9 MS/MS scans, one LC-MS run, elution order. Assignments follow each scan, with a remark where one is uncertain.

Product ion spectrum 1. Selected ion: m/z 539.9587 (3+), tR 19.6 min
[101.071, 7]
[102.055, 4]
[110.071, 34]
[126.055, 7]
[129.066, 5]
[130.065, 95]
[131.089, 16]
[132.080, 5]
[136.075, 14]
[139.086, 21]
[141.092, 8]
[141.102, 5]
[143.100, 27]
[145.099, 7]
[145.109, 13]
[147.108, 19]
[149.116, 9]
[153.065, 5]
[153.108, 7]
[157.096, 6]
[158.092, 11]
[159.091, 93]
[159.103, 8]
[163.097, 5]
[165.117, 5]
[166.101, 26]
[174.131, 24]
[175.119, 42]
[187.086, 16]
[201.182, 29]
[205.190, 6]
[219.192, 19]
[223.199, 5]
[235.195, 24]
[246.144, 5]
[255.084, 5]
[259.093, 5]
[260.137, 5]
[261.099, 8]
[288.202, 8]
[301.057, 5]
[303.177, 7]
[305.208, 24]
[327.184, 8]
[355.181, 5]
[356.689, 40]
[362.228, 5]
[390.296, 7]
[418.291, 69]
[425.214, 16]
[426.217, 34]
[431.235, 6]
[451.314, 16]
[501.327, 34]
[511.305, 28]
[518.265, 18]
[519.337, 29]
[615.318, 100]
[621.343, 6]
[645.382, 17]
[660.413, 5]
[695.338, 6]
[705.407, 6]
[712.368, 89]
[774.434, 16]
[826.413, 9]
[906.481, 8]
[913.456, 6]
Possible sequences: {"[iTRAQ8plex]-ITWSNPP[Oxidation]AQGAR": "55%", "another sequence or form": "45%"}
Peak labels: 101.071 is Q immonium | 129.066 is int(GA) | 158.092 is y1-NH3+ | 159.091 is W immonium | 175.119 is y1+ | 303.177 is y3+ | 356.689 is y7++ | 390.296 is a1+ | 418.291 is b1+ | 431.235 is y4+ | 501.327 is b2-H2O+ | 519.337 is b2+ | 615.318 is y6+ | 695.338 is y7-NH3+ | 712.368 is y7+ | 774.434 is b4-H2O+ | 826.413 is y8+ | 906.481 is b5+ | 913.456 is y9+

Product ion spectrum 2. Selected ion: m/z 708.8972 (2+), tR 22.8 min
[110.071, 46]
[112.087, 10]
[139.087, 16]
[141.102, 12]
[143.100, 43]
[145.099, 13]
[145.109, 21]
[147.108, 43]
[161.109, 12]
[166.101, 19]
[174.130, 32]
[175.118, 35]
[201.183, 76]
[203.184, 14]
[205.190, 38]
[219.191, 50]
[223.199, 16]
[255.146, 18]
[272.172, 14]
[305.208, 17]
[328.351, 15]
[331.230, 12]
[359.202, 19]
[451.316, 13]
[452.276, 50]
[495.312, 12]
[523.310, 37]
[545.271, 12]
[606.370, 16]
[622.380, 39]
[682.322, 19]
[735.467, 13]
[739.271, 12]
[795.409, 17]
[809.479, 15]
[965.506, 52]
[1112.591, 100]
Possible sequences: {"[iTRAQ8plex]-FAVLHGEAP[Oxidation]R": "20%", "[iTRAQ8plex]-FAVLH[Oxidation]GEAPR": "5%", "another sequence or form": "75%"}
The doubt is over which residue is modified.
Peak labels (best match): 110.071 is H immonium | 112.087 is R-NH3 immonium | 175.118 is y1+ | 305.208 is cleaved tag | 359.202 is y3+ | 452.276 is b1+ | 495.312 is a2+ | 523.310 is b2+ | 545.271 is y5+ | 622.380 is b3+ | 682.322 is y6+ | 735.467 is b4+ | 795.409 is y7+ | 965.506 is y9+

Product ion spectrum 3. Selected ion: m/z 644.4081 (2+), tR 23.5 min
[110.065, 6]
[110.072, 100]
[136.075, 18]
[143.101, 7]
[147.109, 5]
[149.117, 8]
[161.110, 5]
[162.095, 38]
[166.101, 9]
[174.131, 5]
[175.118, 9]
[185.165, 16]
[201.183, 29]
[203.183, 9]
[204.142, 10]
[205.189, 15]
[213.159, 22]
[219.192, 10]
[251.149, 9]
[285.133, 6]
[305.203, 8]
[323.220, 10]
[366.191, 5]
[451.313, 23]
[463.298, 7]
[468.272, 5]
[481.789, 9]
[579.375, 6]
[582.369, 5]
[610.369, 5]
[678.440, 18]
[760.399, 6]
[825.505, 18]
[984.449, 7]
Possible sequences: {"VLLHFVQK[iTRAQ8plex]": "99%"}
Peak labels: 110.072 is H immonium | 185.165 is a2+ | 213.159 is b2+ | 251.149 is int(LH) | 285.133 is int(HF) | 451.313 is y1+ | 463.298 is b4+ | 481.789 is y5++ | 579.375 is y2+ | 582.369 is a5+ | 610.369 is b5+ | 678.440 is y3+ | 825.505 is y4+

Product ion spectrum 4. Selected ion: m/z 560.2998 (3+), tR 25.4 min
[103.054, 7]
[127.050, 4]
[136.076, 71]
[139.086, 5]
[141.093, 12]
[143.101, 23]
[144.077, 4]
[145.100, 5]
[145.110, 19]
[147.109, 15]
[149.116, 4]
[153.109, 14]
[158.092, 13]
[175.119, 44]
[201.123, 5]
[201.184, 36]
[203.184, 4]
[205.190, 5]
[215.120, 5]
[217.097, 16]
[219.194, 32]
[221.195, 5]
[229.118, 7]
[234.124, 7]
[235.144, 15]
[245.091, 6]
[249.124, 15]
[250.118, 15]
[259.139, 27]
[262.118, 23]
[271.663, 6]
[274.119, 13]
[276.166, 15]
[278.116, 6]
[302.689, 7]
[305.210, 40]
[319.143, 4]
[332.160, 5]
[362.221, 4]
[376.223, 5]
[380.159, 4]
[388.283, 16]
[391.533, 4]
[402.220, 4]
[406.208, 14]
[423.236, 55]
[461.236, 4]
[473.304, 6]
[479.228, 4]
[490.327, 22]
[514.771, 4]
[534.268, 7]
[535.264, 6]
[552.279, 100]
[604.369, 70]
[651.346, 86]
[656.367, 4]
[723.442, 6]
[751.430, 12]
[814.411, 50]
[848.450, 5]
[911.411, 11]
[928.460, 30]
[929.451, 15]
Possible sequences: {"[iTRAQ8plex]-KGNFNYVEFTR": "80%", "K[iTRAQ8plex]GNFNYVEFTR": "20%"}
The doubt is over which residue is modified.
Peak labels (best match): 136.076 is Y immonium | 158.092 is y1-NH3+ | 175.119 is y1+ | 201.123 is int(VE-CO) | 229.118 is int(VE) | 234.124 is int(NF-CO) | 249.124 is int(FT) | 250.118 is int(NY-CO) | 259.139 is y2-NH3+ | 262.118 is int(NF) | 276.166 is y2+ | 278.116 is int(NY) | 302.689 is b3++ | 305.210 is cleaved tag | 376.223 is b4++ | 406.208 is y3-NH3+ | 423.236 is y3+ | 473.304 is b2-NH3+ | 490.327 is b2+ | 514.771 is b6++ | 534.268 is y4-H2O+ | 552.279 is y4+ | 604.369 is b3+ | 651.346 is y5+ | 723.442 is a4+ | 751.430 is b4+ | 814.411 is y6+ | 848.450 is b5-NH3+ | 911.411 is y7-NH3+ | 928.460 is y7+

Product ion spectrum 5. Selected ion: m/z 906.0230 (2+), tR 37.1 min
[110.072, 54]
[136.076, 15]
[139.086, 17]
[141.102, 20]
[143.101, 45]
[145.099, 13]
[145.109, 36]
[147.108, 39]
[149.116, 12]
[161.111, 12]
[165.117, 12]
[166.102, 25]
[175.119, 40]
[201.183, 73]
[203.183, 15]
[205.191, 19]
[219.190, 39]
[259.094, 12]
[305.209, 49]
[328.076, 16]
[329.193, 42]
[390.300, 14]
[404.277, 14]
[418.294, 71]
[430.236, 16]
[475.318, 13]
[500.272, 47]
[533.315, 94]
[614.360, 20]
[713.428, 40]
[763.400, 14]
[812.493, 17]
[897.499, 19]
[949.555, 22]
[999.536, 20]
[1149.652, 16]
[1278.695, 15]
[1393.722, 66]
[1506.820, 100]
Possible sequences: no peptide assigned

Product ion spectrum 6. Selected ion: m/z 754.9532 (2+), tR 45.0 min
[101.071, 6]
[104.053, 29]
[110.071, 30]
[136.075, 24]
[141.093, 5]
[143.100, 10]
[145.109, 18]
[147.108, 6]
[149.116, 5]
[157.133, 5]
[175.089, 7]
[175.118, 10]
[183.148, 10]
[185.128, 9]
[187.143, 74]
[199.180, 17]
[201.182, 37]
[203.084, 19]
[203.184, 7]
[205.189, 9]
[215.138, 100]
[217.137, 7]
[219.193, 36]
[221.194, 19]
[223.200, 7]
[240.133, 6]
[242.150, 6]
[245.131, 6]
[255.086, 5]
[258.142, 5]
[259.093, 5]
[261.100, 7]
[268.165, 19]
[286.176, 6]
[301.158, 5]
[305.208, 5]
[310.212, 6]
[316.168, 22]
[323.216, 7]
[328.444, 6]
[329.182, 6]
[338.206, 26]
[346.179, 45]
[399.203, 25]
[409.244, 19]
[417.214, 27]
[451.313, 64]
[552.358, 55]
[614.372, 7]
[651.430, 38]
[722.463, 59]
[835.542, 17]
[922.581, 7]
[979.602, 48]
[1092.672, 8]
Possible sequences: {"TLMALGSLAVTK[iTRAQ8plex]": "99%"}
Peak labels: 104.053 is M immonium | 157.133 is int(AL-CO) | 175.089 is int(MA-CO) | 185.128 is int(AL) | 187.143 is a2+ | 203.084 is int(MA) | 215.138 is b2+ | 217.137 is int(LM-CO) | 240.133 is int(LGS-H2O) | 242.150 is int(ALG) | 245.131 is int(LM) | 258.142 is int(LGS) | 305.208 is cleaved tag | 316.168 is int(LMA) | 329.182 is int(ALGS) | 346.179 is b3+ | 399.203 is b4-H2O+ | 417.214 is b4+ | 451.313 is y1+ | 552.358 is y2+ | 651.430 is y3+ | 722.463 is y4+ | 835.542 is y5+ | 922.581 is y6+ | 979.602 is y7+ | 1092.672 is y8+

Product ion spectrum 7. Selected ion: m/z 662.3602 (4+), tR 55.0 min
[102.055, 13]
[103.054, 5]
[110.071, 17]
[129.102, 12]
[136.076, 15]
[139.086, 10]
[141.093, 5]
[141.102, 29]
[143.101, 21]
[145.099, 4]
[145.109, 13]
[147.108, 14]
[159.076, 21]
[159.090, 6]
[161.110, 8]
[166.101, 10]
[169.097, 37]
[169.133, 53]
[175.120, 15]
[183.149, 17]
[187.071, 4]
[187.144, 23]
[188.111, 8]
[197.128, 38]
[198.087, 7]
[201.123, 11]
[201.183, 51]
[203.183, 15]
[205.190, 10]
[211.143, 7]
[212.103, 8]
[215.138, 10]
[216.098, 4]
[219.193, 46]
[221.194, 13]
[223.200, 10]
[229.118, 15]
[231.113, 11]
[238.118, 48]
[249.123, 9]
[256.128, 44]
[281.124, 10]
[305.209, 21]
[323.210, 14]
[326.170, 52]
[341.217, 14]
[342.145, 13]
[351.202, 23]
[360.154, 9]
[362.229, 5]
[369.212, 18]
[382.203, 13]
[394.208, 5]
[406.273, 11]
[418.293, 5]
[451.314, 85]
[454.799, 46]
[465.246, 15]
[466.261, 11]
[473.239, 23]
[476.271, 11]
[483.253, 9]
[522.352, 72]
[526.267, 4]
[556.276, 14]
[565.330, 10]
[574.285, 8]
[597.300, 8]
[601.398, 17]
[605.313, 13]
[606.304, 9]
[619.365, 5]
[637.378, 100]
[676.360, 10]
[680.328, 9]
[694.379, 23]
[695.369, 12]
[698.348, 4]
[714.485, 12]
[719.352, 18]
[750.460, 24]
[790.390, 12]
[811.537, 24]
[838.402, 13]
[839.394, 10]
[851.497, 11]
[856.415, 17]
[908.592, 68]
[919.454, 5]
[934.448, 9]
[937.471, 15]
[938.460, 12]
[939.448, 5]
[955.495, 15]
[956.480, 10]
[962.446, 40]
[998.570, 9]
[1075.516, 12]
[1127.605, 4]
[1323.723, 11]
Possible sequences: {"ASGPGLNTTGVPASLPVEFTIDAK[iTRAQ8plex]": "99%"}
Peak labels: 102.055 is E immonium | 159.076 is b2+ | 198.087 is b3-H2O+ | 212.103 is int(GPG) | 216.098 is b3+ | 238.118 is int(PAS-H2O) | 256.128 is int(PAS) | 305.209 is cleaved tag | 326.170 is int(PVE) | 369.212 is int(PASL) | 382.203 is int(PGLN) | 451.314 is y1+ | 465.246 is b6-H2O+ | 466.261 is int(PASLP) | 473.239 is int(PVEF) | 483.253 is b6+ | 522.352 is y2+ | 565.330 is int(PASLPV) | 574.285 is int(PVEFT) | 597.300 is b7+ | 619.365 is y3-H2O+ | 637.378 is y3+ | 680.328 is b8-H2O+ | 698.348 is b8+ | 750.460 is y4+ | 838.402 is b10-H2O+ | 839.394 is b10-NH3+ | 851.497 is y5+ | 856.415 is b10+ | 937.471 is b11-H2O+ | 938.460 is b11-NH3+ | 955.495 is b11+ | 998.570 is y6+ | 1127.605 is y7+ | 1323.723 is y9+

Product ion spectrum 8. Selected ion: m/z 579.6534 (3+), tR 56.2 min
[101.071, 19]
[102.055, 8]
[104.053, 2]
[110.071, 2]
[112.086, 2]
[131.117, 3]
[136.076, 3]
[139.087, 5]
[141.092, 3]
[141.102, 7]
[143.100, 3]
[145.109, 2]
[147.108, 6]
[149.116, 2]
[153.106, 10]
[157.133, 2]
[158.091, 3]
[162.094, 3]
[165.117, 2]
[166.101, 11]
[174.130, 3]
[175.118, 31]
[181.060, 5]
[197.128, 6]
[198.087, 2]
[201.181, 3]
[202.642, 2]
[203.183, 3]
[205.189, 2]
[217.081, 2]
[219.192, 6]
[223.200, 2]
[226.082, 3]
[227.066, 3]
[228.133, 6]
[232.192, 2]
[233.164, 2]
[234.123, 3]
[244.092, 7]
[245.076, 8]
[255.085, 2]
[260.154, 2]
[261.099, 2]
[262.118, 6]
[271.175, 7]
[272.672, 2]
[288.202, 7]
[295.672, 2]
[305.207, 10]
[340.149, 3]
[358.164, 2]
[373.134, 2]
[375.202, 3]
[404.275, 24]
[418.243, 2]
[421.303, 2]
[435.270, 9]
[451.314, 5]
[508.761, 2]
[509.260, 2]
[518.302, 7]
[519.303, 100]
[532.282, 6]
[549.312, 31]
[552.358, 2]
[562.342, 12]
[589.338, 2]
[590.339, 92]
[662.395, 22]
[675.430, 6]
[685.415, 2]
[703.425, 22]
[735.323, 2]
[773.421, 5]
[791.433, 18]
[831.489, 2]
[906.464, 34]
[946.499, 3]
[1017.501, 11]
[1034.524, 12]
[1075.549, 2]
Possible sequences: unassigned

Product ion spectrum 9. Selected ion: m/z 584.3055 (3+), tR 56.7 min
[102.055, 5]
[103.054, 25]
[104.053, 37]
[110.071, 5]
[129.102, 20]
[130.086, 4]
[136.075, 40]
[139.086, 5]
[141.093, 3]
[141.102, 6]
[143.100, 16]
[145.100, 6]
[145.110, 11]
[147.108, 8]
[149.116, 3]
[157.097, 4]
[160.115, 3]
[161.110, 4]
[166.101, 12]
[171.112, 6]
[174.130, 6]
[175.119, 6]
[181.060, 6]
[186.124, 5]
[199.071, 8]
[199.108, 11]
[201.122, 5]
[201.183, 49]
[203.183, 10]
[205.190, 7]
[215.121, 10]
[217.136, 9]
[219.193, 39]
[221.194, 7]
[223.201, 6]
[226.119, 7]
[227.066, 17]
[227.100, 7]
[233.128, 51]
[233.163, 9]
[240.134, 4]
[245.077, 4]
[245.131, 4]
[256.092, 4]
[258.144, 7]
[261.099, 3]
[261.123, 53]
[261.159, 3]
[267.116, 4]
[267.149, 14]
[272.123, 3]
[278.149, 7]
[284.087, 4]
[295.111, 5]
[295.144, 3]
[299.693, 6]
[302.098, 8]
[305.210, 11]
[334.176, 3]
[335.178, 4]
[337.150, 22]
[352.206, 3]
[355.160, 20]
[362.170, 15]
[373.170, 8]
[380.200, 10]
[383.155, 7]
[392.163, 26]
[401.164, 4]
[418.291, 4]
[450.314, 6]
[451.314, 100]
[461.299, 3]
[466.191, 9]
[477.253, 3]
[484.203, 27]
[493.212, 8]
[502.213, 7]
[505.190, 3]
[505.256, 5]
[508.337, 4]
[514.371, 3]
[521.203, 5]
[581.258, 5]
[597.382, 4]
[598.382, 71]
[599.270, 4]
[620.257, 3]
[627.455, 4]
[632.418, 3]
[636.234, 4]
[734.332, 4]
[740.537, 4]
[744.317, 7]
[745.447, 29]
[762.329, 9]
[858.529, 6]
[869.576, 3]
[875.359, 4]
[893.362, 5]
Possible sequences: {"EDGVTPYMIFFK[iTRAQ8plex]": "99%"}
Peak labels: 102.055 is a1+ | 104.053 is M immonium | 136.075 is Y immonium | 227.066 is b2-H2O+ | 240.134 is int(GVT-H2O) | 245.077 is b2+ | 258.144 is int(GVT) | 272.123 is int(DGV) | 284.087 is b3-H2O+ | 299.693 is y2++ | 302.098 is b3+ | 305.210 is cleaved tag | 362.170 is int(TPY) | 373.170 is a4+ | 383.155 is b4-H2O+ | 392.163 is int(PYM) | 401.164 is b4+ | 451.314 is y1+ | 484.203 is b5-H2O+ | 493.212 is int(TPYM) | 502.213 is b5+ | 581.258 is b6-H2O+ | 598.382 is y2+ | 599.270 is b6+ | 734.332 is a7+ | 744.317 is b7-H2O+ | 745.447 is y3+ | 762.329 is b7+ | 858.529 is y4+ | 875.359 is b8-H2O+ | 893.362 is b8+

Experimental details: The proteins were cleaved with trypsin. Instrument used: Q Exactive.